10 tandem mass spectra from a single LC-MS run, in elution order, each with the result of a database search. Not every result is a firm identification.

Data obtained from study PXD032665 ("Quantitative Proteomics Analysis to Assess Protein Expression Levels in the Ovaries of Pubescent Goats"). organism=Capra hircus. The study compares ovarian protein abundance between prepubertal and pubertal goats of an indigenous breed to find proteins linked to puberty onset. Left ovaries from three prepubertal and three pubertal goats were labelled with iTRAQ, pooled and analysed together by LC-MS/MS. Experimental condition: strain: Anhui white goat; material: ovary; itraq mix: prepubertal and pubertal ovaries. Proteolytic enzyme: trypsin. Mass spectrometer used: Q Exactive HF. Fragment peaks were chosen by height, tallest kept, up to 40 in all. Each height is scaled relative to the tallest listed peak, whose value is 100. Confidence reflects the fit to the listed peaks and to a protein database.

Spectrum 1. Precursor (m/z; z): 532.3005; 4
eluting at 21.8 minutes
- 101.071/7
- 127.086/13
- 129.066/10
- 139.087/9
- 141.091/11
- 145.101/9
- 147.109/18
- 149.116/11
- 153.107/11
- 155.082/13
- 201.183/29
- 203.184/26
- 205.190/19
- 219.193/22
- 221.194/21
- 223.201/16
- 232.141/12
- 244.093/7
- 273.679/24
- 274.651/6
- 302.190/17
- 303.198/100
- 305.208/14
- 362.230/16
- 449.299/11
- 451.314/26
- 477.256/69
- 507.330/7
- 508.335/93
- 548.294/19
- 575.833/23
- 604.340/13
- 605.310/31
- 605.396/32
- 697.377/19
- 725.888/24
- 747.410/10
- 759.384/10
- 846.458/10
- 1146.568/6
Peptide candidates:
* [+304.2054]-GDAGP[+15.9949]K[+304.2054]GADGAPGK[+304.2054] [90%]
Backbone bonds with an ion: 11 of 13
Explained peaks: 451.314 is y1, 508.335 is y2, 605.396 is y3, 303.198 is y3^2, 362.230 is b1, 477.256 is b2, 548.294 is b3, 605.310 is b4, 575.833 is b6^2, 604.340 is b7^2, 697.377 is b9^2, 725.888 is b10^2, 101.071 is int(AG-CO), 127.086 is int(PG-CO), 129.066 is int(AG), 155.082 is int(PG), 244.093 is int(DAG), 846.458 is int(P[+15.9949]K[+304.2054]GADG), 305.208 is tag ion

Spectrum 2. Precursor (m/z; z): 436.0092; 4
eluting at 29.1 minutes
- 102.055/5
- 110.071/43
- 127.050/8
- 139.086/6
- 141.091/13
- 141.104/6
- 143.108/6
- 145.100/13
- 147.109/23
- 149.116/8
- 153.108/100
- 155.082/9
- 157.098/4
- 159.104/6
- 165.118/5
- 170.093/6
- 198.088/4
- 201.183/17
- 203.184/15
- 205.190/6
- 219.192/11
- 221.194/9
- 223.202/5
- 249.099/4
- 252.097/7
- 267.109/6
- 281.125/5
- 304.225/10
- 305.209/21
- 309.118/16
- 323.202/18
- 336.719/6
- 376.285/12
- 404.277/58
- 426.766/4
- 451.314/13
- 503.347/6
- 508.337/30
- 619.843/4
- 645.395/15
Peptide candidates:
* [+304.2054]-VVAS[-18.0106]GPGLEHGK[+304.2054] [25%]
* [+304.2054]-VVASGPGLE[-18.0106]HGK[+304.2054] [10%]
These differ only in where the modification sits.
Explained peaks (best match): 451.314 is y1, 508.337 is y2, 645.395 is y3, 323.202 is y3^2, 619.843 is y10^2, 404.277 is b1, 503.347 is b2, 376.285 is a1, 198.088 is int(AS[-18.0106]G), 281.125 is int(S[-18.0106]GPG), 102.055 is imm(E), 110.071 is imm(H), 305.209 is tag ion

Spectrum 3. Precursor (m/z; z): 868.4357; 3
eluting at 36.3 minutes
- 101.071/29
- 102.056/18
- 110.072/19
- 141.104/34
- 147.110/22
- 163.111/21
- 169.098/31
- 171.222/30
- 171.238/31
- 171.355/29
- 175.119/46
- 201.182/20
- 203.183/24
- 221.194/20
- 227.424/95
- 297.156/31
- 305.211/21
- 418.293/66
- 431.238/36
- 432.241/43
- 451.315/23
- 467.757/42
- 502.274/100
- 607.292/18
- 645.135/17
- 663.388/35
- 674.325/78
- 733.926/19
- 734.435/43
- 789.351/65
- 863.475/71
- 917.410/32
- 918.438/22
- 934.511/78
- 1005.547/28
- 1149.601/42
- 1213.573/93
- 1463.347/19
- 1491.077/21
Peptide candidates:
* [+304.2054]-LSTGAEAASGLGAPAQQN[+0.9840]GDAGGAAR [99%]
Backbone bonds with an ion: 14 of 25
Explained peaks: 175.119 is y1, 431.238 is y5, 502.274 is y6, 674.325 is y8, 789.351 is y9, 917.410 is y10, 1213.573 is y13, 607.292 is y13^2, 418.293 is b1, 663.388 is b4, 734.435 is b5, 863.475 is b6, 934.511 is b7, 1005.547 is b8, 1149.601 is b10, 141.104 is int(AP-CO), 169.098 is int(AP), 297.156 is int(PAQ), 101.071 is imm(Q), 102.056 is imm(E), 305.211 is tag ion

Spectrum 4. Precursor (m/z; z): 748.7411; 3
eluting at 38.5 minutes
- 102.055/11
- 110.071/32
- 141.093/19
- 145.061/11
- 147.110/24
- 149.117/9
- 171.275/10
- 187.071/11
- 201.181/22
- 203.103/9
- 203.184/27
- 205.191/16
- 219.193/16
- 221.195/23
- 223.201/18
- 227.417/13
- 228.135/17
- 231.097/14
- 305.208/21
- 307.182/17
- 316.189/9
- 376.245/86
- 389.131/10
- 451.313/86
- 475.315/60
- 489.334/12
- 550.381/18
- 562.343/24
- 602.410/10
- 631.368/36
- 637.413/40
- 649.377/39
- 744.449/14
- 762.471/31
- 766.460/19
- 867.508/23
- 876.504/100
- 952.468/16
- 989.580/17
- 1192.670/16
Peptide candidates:
* [+304.2054]-AVSSLNLSN[+0.9840]GETESVK[+304.2054] [90%]
Backbone bonds with an ion: 12 of 15
Explained peaks: 451.313 is y1, 550.381 is y2, 637.413 is y3, 766.460 is y4, 867.508 is y5, 376.245 is b1, 475.315 is b2, 562.343 is b3, 649.377 is b4, 762.471 is b5, 876.504 is b6, 989.580 is b7, 631.368 is b4-H2O, 744.449 is b5-H2O, 187.071 is int(GE), 203.103 is int(ET-CO), 231.097 is int(ET), 102.055 is imm(E), 305.208 is tag ion

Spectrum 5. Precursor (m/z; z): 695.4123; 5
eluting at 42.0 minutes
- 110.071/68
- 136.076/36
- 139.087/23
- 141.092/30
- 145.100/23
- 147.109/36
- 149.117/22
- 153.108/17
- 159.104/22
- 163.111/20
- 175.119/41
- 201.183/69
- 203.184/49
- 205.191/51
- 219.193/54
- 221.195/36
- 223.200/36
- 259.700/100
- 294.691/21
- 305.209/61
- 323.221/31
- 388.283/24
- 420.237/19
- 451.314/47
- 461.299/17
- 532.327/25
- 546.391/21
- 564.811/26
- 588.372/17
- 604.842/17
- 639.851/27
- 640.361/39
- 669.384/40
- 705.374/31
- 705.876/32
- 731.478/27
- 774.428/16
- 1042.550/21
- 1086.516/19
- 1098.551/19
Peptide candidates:
* [+304.2054]-KIANLLK[+304.2054]PDK[+304.2054]EIVQEGDHMIIR [75%]
* K[+304.2054]IANLLK[+304.2054]PDK[+304.2054]EIVQEGDHMIIR [15%]
These differ only in where the modification sits.
Explained peaks (best match): 175.119 is y1, 532.327 is y4, 669.384 is y5, 1098.551 is y9, 1042.550 is y15^2, 546.391 is b2, 731.478 is b4, 110.071 is imm(H)

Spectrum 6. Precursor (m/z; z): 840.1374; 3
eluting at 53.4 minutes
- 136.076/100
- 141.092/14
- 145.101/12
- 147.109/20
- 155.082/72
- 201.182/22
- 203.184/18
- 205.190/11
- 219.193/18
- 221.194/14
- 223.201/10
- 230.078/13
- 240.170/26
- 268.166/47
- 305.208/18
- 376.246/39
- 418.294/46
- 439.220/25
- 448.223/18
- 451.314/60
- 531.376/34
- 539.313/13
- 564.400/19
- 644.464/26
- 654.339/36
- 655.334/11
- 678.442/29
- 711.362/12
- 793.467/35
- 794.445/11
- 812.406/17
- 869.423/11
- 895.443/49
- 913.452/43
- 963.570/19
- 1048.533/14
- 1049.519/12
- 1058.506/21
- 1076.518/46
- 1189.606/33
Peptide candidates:
* [+304.2054]-AYDGTTYLPGIVGLN[+0.9840]NIK[+304.2054] [98%]
Backbone bonds with an ion: 13 of 17
Explained peaks: 451.314 is y1, 564.400 is y2, 678.442 is y3, 793.467 is y4, 963.570 is y6, 376.246 is b1, 539.313 is b2, 654.339 is b3, 711.362 is b4, 812.406 is b5, 913.452 is b6, 1076.518 is b7, 1189.606 is b8, 895.443 is b6-H2O, 1058.506 is b7-H2O, 155.082 is int(PG), 230.078 is int(N[+0.9840]N), 268.166 is int(LPG), 136.076 is imm(Y)

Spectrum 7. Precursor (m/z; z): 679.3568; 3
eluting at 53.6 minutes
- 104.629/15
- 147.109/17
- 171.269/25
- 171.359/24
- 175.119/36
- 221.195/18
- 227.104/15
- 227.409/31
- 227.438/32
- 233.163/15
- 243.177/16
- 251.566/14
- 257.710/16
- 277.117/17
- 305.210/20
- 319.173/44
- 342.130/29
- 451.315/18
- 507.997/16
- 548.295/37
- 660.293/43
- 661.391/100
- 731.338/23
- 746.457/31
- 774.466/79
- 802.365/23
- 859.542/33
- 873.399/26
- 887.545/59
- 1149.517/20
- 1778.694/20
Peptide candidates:
* [+304.2054]-GE[+57.0215]LLLFEAAAPEDSGR [75%]
Explained peaks: 175.119 is y1, 319.173 is y3, 660.293 is y6, 731.338 is y7, 802.365 is y8, 873.399 is y9, 1149.517 is y11, 548.295 is b2, 661.391 is b3, 774.466 is b4, 887.545 is b5, 227.104 is int(PE), 277.117 is int(FE), 342.130 is int(PED), 305.210 is tag ion

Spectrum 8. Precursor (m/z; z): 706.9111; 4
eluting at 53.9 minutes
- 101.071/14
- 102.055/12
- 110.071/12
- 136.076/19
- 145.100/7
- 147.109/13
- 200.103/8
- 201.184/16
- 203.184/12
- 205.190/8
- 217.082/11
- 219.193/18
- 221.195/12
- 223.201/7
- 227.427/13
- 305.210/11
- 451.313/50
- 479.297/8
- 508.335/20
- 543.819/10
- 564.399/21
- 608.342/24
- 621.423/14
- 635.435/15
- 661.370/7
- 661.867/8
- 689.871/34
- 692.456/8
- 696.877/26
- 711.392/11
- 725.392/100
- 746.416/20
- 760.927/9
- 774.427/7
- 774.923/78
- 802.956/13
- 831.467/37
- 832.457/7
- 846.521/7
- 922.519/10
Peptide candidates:
* [+304.2054]-YK[+304.2054]E[+57.0215]EYAVLISEAQAIK[+304.2054] [65%]
* [+304.2054]-YK[+304.2054]EE[+57.0215]YAVLISEAQAIK[+304.2054] [5%]
These differ only in where the modification sits.
Explained peaks (best match): 451.313 is y1, 564.399 is y2, 635.435 is y3, 543.819 is b3^2, 608.342 is b4^2, 689.871 is b5^2, 725.392 is b6^2, 774.923 is b7^2, 831.467 is b8^2, 922.519 is b10-H2O^2, 200.103 is int(AQ), 217.082 is int(SE), 101.071 is imm(Q), 102.055 is imm(E), 136.076 is imm(Y), 305.210 is tag ion

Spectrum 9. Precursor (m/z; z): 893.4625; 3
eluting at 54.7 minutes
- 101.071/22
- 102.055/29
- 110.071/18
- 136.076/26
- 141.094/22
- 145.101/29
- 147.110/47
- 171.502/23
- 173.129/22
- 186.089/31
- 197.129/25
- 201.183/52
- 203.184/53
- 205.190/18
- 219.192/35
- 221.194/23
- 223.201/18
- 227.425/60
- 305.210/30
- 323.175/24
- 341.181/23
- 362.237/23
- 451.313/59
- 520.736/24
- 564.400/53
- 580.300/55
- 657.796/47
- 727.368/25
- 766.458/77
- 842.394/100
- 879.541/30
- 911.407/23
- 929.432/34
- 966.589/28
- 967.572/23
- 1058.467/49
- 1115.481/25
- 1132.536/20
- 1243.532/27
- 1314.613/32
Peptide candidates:
* [+304.2054]-GW[+31.9898]FDSEGQALDGISISDLK[+304.2054] [90%]
Backbone bonds with an ion: 14 of 18
Protein's organism: Capra hircus
Explained peaks: 451.313 is y1, 564.400 is y2, 766.458 is y4, 879.541 is y5, 966.589 is y6, 362.237 is b1, 580.300 is b2, 727.368 is b3, 842.394 is b4, 929.432 is b5, 1058.467 is b6, 1115.481 is b7, 1243.532 is b8, 1314.613 is b9, 911.407 is b5-H2O, 101.071 is imm(Q), 102.055 is imm(E), 305.210 is tag ion

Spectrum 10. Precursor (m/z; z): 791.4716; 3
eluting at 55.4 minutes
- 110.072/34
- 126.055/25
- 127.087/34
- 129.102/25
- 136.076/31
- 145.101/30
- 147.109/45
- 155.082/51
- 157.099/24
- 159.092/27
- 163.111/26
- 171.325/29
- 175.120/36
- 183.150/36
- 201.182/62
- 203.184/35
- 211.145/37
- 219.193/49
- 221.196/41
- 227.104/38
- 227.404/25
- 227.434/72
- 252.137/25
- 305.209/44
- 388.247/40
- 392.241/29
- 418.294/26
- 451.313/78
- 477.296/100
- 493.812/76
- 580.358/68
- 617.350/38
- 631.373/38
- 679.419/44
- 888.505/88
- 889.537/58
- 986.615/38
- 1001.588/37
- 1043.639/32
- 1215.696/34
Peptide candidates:
* [+304.2054]-TAPGLSGIVDLGPPLVEK[+304.2054] with an M+1 precursor [99%]
Backbone bonds with an ion: 10 of 17
Explained peaks: 451.313 is y1, 580.358 is y2, 679.419 is y3, 986.615 is y6, 493.812 is y6^2, 1043.639 is y7, 477.296 is b2, 631.373 is b4, 888.505 is b7, 1001.588 is b8, 1215.696 is b10, 388.247 is y4-NH3^2